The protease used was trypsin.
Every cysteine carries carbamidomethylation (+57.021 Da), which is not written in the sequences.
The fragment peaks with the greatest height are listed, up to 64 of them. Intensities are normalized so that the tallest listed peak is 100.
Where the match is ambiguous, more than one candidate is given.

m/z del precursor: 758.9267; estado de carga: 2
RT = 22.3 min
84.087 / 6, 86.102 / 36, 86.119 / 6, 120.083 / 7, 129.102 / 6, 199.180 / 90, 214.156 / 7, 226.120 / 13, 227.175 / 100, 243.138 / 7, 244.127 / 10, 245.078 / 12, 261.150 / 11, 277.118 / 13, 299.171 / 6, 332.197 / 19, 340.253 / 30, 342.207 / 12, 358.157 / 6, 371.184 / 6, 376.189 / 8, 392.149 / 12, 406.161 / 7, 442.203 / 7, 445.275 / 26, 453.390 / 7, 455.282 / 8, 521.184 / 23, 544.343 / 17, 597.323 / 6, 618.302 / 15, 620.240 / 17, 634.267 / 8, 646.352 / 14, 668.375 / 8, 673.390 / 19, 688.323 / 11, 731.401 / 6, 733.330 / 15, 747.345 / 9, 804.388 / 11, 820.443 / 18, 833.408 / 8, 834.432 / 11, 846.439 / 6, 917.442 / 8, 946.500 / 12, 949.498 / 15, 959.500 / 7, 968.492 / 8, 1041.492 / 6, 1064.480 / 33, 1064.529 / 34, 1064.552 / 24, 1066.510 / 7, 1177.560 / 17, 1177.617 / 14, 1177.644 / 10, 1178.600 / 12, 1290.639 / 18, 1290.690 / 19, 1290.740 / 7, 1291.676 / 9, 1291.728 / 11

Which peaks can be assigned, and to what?
y3 +ANK at 332.197 | y4 +L at 445.275 | y5 +V at 544.343 | y6 +E at 673.390 | y7 +F at 820.443 | y8 +E at 949.498 | y9 +D at 1064.529 | y10 +I at 1177.617 | y11 +L at 1290.690 | b2 +LI at 227.175 | b3 +L at 340.253 | y1-H2O at 129.102 | y2-NH3 at 244.127 | a2 at 199.180 | internal DE at 245.078 | internal EF at 277.118 | internal LAN at 299.171 | internal IDE at 358.157 | internal FEV at 376.189 | internal EFE at 406.161 | internal DEFE at 521.184 | Imm-F at 120.083

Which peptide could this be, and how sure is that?
LILIDEFEVLANK
Confidence: high

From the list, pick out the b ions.
b2 and b3.

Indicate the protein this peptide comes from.
Potassium transporter TrkA (EGM89_03225, A0AB74KL48, Helicobacter pylori), residues 123 to 135; number of other genes with the same peptide: 39.

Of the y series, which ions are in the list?
y3, y4, y5, y6, y7, y8, y9, y10 and y11.

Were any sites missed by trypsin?
There are none.